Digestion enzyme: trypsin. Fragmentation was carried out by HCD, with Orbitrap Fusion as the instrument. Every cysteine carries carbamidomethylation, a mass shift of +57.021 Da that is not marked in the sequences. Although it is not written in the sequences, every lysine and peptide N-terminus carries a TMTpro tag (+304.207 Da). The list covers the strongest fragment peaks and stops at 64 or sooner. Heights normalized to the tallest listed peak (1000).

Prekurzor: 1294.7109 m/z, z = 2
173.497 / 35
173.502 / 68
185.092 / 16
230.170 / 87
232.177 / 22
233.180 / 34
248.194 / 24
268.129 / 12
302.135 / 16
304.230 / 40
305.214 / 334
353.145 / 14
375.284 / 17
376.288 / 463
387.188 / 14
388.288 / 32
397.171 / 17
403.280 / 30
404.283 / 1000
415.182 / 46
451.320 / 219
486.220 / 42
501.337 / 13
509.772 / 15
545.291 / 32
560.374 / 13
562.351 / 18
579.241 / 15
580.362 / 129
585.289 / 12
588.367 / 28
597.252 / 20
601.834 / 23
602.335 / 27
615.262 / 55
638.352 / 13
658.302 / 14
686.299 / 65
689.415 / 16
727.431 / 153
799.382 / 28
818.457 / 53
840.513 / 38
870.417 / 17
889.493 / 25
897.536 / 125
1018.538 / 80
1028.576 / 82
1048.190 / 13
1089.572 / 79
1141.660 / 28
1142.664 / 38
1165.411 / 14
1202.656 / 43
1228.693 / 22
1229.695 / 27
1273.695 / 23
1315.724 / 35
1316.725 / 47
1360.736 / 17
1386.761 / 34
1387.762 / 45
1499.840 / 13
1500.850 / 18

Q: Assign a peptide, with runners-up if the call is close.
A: VPSTEAEALASSLMGLFEK
Assignment confidence: very high, 99%
Could also be: none

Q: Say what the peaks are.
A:
b1	404.283
a1	376.288
cleaved tag	305.214
y1	451.320
y3	727.431
y2	580.362
y5	897.536
y6	1028.576
b7	1018.538
b8	1089.572
internal-PSTEAE	615.262
b5	818.457
y9 iso1	1316.725
internal-PSTE	415.182
y10 iso1	1387.762
b9	1202.656
internal-PSTEA	486.220
y7 iso1	1142.664
y4	840.513
y9	1315.724
y10	1386.761
y7	1141.660
b3	588.367
y8 iso1	1229.695
b6	889.493
b10	1273.695
y8	1228.693
y2-H2O	562.351
y11 iso1	1500.850
b11	1360.736
internal-PS	185.092
internal-TEA	302.135
b4	689.415
b2	501.337
a3	560.374
y11	1499.840